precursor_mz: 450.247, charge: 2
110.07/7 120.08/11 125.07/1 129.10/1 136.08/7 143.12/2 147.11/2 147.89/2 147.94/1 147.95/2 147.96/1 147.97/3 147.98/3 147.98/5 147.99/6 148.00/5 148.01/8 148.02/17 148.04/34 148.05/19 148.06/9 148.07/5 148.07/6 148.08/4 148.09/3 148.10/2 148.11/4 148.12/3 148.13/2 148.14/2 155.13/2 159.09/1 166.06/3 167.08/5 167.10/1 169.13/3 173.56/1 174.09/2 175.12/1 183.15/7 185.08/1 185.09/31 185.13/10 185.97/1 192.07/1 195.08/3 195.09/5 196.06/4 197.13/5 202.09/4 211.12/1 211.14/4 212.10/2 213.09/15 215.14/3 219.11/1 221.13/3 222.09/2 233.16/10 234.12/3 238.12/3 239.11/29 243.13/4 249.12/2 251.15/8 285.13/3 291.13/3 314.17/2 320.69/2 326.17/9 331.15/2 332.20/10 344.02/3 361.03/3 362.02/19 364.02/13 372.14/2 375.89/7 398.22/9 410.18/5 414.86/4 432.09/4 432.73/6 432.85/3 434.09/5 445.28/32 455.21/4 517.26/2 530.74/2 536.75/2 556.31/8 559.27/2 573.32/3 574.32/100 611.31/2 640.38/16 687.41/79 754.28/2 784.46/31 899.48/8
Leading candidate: DPLELFR[+10.0083] (99%)
Formula: C35[13C]6H64N6[15N]4O12 | Matched intensity: 48% | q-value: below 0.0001 | Protein: 26S proteasome non-ATPase regulatory subunit 5 (PSMD5, Q16401) | Species: Homo sapiens
Explained peaks:
- 185.13: y1
- 332.20: y2
- 445.28: y3
- 574.32: y4
- 687.41: y5
- 784.46: y6
- 213.09: b2
- 326.17: b3
- 455.21: b4
- 556.31: y4-H2O
- 195.08: b2-H2O
- 185.09: a2
- 899.48: p
- 183.15: PL-CO internal
- 211.14: PL internal
- 215.14: LE-CO internal
- 243.13: LE internal
- 120.08: immonium F

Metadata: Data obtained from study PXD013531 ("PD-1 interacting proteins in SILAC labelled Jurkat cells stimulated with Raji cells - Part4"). The sample under study is from Homo sapiens. The study identifies proteins that interact with PD-1 in Jurkat T cells expressing Twin-Strep-tagged PD-1 after contact with SILAC heavy-labelled Raji B cells, expressing or lacking PD-L1, that present the superantigen SEE. Cells were analysed before stimulation and after 2 min of stimulation, in three independent replicates. Proteolytic enzyme: trypsin. The instrument was Orbitrap Fusion Lumos. Fragments with a clear isotope pattern were recalculated as singly charged ions.